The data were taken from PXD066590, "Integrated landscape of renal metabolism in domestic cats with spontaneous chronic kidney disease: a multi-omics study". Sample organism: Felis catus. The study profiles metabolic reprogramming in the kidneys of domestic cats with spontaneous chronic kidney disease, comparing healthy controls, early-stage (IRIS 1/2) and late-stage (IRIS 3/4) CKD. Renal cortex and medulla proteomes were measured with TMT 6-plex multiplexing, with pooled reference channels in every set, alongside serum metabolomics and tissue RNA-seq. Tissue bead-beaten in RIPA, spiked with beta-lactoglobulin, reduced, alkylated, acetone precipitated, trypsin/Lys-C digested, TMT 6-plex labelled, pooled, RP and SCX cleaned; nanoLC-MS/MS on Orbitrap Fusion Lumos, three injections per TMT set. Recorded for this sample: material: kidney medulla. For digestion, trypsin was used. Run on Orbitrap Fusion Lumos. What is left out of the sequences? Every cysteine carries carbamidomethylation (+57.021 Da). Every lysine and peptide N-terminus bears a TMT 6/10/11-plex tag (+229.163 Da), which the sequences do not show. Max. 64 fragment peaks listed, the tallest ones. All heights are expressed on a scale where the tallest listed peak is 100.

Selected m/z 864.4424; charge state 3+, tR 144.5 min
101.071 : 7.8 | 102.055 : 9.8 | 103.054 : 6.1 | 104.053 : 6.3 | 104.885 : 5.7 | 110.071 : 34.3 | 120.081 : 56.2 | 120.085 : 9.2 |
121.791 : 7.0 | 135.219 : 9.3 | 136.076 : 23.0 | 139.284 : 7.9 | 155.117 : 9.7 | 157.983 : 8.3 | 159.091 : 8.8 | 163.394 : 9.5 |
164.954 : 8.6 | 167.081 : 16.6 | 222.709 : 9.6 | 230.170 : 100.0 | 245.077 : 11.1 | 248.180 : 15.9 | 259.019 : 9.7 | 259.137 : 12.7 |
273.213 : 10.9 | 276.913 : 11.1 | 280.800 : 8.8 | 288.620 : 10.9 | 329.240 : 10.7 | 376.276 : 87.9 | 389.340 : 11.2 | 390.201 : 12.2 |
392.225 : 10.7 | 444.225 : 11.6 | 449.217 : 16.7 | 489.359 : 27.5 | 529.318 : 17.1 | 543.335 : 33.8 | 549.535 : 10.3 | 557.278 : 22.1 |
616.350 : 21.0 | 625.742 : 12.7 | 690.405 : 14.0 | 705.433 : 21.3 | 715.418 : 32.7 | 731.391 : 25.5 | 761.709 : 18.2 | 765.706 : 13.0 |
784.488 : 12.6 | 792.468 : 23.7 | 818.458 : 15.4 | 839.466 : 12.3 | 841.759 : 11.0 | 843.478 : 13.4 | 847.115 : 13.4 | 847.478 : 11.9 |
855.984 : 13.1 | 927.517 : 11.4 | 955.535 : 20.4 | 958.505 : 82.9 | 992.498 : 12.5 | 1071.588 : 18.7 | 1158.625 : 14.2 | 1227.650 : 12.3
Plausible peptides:
* LGESVQDLSSFDEYSSELK, 0.99
Mods: only the fixed ones | Cleavages seen: 12 of 18 | Order not shown by the fragments: L1-E3, S10-E13, S16-E17
Labelled peaks:
m/z 376.276: y1
m/z 489.359: y2
m/z 705.433: y4
m/z 792.468: y5
m/z 955.535: y6
m/z 529.318: b3
m/z 616.350: b4
m/z 715.418: b5
m/z 843.478: b6
m/z 958.505: b7
m/z 1071.588: b8
m/z 1158.625: b9
m/z 1227.650: b10-H2O
m/z 245.077: int(DE)
m/z 101.071: imm(Q)
m/z 102.055: imm(E)
m/z 120.081: imm(F)
m/z 136.076: imm(Y)
m/z 230.170: whole tag